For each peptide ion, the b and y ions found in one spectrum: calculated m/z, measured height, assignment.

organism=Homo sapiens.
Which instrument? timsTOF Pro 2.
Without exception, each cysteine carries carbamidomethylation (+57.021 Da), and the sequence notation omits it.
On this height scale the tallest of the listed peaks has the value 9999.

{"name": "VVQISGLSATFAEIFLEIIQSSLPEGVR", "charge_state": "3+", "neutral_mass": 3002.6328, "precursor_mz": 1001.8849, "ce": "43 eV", "peakList": [[327.203,9999,"b3+"],[557.304,6742,"y5+"],[844.452,6630,"y8+"],[1075.081,4831,"y19++"],[757.420,4719,"y7+"],[670.388,4606,"y6+"],[527.319,4270,"b5+"],[956.541,4045,"b10+"],[1085.595,4045,"y10+"],[460.251,3147,"y4+"],[972.511,2810,"y9+"],[440.287,2585,"b4+"],[599.843,2585,"y11++"],[584.340,2472,"b6+"],[697.424,2472,"b7+"],[855.493,2359,"b9+"],[784.456,1461,"b8+"]]}

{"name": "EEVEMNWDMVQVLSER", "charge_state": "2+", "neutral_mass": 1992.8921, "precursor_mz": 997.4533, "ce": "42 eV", "peakList": [[731.405,9999,"y6+"],[504.278,7953,"y4+"],[391.194,7841,"y3+"],[259.092,5683,"b2+"],[618.244,5566,"b5+"],[918.366,5454,"b7+"],[487.203,5341,"b4+"],[1076.541,4658,"y9+"],[603.346,3523,"y5+"],[732.287,3296,"b6+"],[358.161,2842,"b3+"],[961.514,2614,"y8+"],[830.473,2500,"y7+"],[1262.620,1250,"y10+"]]}

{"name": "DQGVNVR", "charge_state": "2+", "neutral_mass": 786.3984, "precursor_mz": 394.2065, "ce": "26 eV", "peakList": [[544.320,9999,"y5+"],[388.230,3361,"y3+"],[487.299,2514,"y4+"],[244.093,2405,"b2+"],[672.379,1666,"y6+"],[274.187,1229,"y2+"],[400.183,929,"b4+"],[301.114,655,"b3+"]]}

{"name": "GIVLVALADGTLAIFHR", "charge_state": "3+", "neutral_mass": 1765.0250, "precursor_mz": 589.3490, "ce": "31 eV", "peakList": [[642.857,9999,"y12++"],[643.367,9745,"y5+"],[607.338,8988,"y11++"],[553.371,8481,"b6+"],[914.521,8100,"y8+"],[459.246,7846,"y3+"],[515.277,7846,"y9++"],[312.178,6708,"y2+"],[1029.548,6708,"y9+"],[572.330,6327,"y4+"],[692.391,5947,"y13++"],[270.181,5444,"b3+"],[550.796,5190,"y10++"],[748.933,4936,"y14++"],[383.265,3672,"b4+"],[482.334,2785,"b5+"],[1100.585,2785,"y10+"],[756.452,1393,"y6+"],[857.499,1266,"y7+"]]}

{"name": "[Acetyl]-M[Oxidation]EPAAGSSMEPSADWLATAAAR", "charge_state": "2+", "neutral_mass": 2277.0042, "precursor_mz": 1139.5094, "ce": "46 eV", "peakList": [[317.193,9999,"y3+"],[319.096,6772,"b2+"],[1229.627,5966,"y12+"],[560.315,5000,"y6+"],[388.230,4516,"y4+"],[558.223,4033,"b5+"],[615.244,4033,"b6+"],[789.308,3872,"b8+"],[489.278,3708,"y5+"],[702.276,3708,"b7+"],[1049.391,3225,"b10+"],[487.186,1612,"b4+"],[920.349,1612,"b9+"]]}